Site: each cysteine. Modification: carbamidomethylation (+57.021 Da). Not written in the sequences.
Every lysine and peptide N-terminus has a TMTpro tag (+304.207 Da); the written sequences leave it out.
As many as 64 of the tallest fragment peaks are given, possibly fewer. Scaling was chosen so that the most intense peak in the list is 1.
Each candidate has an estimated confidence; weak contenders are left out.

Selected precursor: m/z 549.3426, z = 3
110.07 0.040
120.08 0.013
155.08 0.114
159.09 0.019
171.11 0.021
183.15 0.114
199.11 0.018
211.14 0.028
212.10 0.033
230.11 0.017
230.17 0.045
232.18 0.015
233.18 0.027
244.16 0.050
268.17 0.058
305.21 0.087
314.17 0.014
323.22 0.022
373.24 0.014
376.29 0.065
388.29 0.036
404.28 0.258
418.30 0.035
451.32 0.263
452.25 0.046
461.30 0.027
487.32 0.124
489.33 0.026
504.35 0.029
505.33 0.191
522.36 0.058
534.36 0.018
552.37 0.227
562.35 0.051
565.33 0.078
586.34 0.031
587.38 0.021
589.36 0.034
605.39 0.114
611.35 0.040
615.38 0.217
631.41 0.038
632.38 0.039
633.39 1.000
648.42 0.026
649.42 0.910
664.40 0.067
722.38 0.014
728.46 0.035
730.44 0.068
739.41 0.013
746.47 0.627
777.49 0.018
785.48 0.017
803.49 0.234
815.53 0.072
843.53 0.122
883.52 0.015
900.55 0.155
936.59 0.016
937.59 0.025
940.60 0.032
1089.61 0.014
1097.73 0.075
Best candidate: VTQPLGPPTK
Match probability: 0.99
PTMs: only the fixed ones; Theoretical neutral mass: 1645.0060 Da; Mass error: -0.0 ppm; Taxon: Rattus norvegicus; Observed mass: 1645.006 Da; Order not fixed by the main ion series: none
Fragment assignments: 155.08: int. GP | 171.11: int. LG | 183.15: int. PL-CO | 199.11: int. PT | 211.14: int. PL | 212.10: int. TQ-H2O | 230.11: int. TQ | 268.17: int. PLG | 305.21: intact tag | 376.29: a1 | 404.28: b1 | 451.32: y1 | 487.32: b2-H2O | 505.33: b2 | 534.36: y2-H2O | 552.37: y2 | 605.39: a3 | 615.38: b3-H2O | 631.41: y3-H2O | 633.39: b3 | 649.42: y3 | 728.46: y4-H2O | 730.44: b4 | 746.47: y4 | 785.48: y5-H2O | 803.49: y5 | 815.53: a5 | 843.53: b5 | 883.52: b6-NH3 | 900.55: b6

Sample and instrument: The sample material stems from Rattus norvegicus. Conditions of this sample: material: hippocampus; time: aged (70 weeks old at start); tmt mix: ethanol gavage and water gavage rats; fraction: 12. Proteolysis: trypsin. Data were collected on Q Exactive HF.